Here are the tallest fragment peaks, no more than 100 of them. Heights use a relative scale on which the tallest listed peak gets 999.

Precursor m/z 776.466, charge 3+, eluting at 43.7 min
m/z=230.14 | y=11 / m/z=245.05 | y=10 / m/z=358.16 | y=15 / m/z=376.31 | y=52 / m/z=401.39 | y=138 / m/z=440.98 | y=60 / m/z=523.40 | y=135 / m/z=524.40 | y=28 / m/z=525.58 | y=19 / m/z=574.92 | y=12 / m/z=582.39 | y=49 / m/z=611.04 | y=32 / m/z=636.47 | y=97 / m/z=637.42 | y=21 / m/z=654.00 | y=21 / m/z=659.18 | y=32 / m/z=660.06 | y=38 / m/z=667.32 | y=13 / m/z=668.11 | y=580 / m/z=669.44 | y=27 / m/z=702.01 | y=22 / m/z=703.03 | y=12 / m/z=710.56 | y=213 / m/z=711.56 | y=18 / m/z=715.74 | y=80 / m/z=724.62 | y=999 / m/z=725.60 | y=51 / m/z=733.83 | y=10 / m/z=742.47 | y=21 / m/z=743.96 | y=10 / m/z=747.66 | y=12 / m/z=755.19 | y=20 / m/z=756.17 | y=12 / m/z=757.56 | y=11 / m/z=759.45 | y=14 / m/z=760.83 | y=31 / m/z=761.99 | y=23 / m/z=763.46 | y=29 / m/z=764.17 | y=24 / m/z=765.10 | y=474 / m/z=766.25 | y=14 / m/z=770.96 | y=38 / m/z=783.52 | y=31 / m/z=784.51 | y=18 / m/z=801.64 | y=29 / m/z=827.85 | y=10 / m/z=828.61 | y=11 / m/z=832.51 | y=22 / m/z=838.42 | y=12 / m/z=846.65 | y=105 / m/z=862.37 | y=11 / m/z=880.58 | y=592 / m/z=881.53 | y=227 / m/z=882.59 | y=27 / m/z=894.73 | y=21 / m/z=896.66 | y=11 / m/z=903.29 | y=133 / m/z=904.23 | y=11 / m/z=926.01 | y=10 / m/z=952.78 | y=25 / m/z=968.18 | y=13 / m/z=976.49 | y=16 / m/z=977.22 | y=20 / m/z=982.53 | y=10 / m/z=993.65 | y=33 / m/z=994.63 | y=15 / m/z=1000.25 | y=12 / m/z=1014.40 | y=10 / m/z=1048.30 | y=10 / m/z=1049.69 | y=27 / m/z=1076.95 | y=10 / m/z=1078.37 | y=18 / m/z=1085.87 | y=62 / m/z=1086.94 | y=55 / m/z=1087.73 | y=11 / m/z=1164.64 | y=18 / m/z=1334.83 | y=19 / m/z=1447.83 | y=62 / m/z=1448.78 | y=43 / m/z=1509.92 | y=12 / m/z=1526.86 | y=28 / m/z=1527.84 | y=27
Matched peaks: 376.31 is y1 +K[TMT6plex] | 523.40 is y2 +F | 636.47 is y3 +L | 880.58 is y5 +PF | 440.98 is y5^2 | 993.65 is y6 +L | 801.64 is b3 +[TMT6plex]-VK[TMT6plex]D | 401.39 is b3^2 | 1049.69 is b5 +TF | 582.39 is b6^2 +N | 611.04 is b7^2 +G | 668.11 is b8^2 +N | 1447.83 is b9 +L | 724.62 is b9^2 | 846.65 is b11^2 +PF | 903.29 is b12^2 +L | 669.44 is b2-17 | 715.74 is b9-18^2 | 524.40 is y2 13C | 637.42 is y3 13C | 881.53 is y5 13C | 994.63 is y6 13C | 1448.78 is b9 13C
Rank 1: [TMT6plex]-VK[TMT6plex]DTFNGNLPFLFK[TMT6plex]
Reliability: 99%
Calculated monoisotopic mass: 2326.3658 Da | Backbone bonds with an ion: 9 of 13 | Source protein: Mannose-6-phosphate isomerase (MPI, P34949) | Protein's organism: Homo sapiens | Observed mass: 2326.376 Da | Stretches of unproven order: V1-D3, T4-F5, P10-F11

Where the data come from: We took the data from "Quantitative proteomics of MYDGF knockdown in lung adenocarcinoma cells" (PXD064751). Biological source: Homo sapiens. Proteolytic enzyme: trypsin. The instrument was Orbitrap Fusion Lumos, and the fragmentation method was CID. Fragment masses are of low resolution, good to about 0.5 m/z.